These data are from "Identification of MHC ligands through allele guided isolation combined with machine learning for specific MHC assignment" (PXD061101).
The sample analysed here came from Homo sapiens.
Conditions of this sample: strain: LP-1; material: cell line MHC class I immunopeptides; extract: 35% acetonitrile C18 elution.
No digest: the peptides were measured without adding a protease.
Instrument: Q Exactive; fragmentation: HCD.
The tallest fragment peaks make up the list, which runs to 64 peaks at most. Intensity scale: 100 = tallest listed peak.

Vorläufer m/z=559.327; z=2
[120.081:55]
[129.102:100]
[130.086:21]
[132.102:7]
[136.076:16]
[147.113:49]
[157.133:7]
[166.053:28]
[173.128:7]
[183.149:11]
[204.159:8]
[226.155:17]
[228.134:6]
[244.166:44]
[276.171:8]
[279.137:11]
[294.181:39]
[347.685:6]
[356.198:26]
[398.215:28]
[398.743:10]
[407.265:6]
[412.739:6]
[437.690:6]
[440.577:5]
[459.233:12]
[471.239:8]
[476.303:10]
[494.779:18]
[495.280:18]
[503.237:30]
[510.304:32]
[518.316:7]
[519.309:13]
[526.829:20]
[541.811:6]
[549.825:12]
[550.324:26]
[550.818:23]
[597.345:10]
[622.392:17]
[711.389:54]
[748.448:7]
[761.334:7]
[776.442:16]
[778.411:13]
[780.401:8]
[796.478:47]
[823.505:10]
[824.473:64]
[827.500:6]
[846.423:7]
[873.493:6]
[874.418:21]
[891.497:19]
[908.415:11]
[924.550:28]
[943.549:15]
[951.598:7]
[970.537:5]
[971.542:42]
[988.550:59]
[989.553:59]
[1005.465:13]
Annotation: 120.081 -> imm(F), 129.102 -> y1-H2O, 130.086 -> y1-NH3, 147.113 -> y1, 228.134 -> b2, 276.171 -> y2-H2O, 294.181 -> y2, 347.685 -> b6-NH3++, 356.198 -> b6++, 407.265 -> y3, 412.739 -> b7++, 550.324 -> parent-H2O++, 550.818 -> parent-NH3++, 597.345 -> b5, 711.389 -> b6, 796.478 -> a7, 824.473 -> b7, 873.493 -> y7-NH3, 943.549 -> a8, 971.542 -> b8
First choice: VQRNVNIFK
Conf.: 99%
PTMs: none
Formula: C50H84N16O13
Theoretical neutral mass: 1116.6404 Da
Share of listed intensity explained: 46%
Cleavages seen: 5 of 8
From protein: L-lactate dehydrogenase A chain (LDHA, P00338)
Protein positions: 110-118
Neutral mass: 1116.639 Da
Residues whose order the peaks leave open: V1-Q2, R3-V5